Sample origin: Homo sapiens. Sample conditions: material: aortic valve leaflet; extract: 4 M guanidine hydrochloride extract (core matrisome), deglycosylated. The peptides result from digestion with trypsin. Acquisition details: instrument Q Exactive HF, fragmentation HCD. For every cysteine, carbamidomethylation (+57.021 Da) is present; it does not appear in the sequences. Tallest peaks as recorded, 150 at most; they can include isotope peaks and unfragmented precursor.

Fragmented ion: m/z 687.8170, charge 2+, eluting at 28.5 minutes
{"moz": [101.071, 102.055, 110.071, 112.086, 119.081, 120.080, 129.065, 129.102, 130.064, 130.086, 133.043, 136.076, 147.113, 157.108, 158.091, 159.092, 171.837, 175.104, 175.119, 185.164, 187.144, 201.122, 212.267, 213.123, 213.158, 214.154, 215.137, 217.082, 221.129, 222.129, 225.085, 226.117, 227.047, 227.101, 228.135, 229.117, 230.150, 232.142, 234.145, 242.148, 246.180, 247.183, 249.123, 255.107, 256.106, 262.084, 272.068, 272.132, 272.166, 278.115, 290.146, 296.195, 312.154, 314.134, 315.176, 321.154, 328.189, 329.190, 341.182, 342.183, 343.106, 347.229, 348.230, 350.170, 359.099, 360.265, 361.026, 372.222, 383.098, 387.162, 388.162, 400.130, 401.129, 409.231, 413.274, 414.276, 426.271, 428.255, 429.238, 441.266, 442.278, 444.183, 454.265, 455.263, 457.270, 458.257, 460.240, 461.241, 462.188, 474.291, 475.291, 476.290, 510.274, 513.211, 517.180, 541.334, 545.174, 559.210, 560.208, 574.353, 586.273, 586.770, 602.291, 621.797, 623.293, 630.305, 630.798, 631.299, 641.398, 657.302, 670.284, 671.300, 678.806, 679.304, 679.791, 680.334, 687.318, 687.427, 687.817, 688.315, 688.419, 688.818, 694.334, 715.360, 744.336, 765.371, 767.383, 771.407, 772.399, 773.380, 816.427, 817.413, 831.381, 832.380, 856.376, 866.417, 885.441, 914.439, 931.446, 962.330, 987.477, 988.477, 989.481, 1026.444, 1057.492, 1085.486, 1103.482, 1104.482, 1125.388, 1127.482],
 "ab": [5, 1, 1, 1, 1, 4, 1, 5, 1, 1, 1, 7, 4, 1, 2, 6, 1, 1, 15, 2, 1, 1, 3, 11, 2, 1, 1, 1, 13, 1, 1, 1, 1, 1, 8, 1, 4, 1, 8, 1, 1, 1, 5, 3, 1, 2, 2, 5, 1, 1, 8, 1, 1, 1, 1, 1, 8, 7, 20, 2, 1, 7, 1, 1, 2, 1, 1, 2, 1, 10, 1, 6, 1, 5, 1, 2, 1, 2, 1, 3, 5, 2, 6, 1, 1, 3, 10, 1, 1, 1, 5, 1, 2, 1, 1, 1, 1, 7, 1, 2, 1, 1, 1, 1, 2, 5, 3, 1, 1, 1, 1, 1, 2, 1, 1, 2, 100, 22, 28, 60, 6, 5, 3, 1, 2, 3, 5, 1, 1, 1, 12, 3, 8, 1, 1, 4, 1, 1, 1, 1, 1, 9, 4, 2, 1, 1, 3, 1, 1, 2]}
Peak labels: 175.119 y1 +R, 602.291 y4 +TYY, 816.427 y6 +TL, 931.446 y7 +N[+0.9840], 988.477 y8 +G, 630.305 y10²⁺ +RD, 272.132 b2 +DR, 387.162 b3 +D, 444.183 b4 +G, 559.210 b5 +N[+0.9840], 157.108 y1-H2O, 158.091 y1-NH3, 321.154 y2-NH3, 1085.486 y9-H2O, 621.797 y10-NH3²⁺, 255.107 b2-NH3, 856.376 b8-H2O, 678.806 prec-H2O²⁺, 687.817 prec²⁺, 112.086 R-NH3 immonium, 136.076 Y immonium, 388.162 b3 13C, 560.208 b5 13C, 679.304 prec-H2O²⁺ 13C, 989.481 y8 13C
Candidate peptides:
1) DRDGN[+0.9840]TLTYYR	0.99
Modified residues: deamidation on N5
Precursor error: -1.2 ppm
Share of listed intensity explained: 20%
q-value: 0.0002
Protein: Complement component C9 (C9, P02748)
Location: 184-194
Taxon: Homo sapiens
Measured neutral mass: 1373.619 Da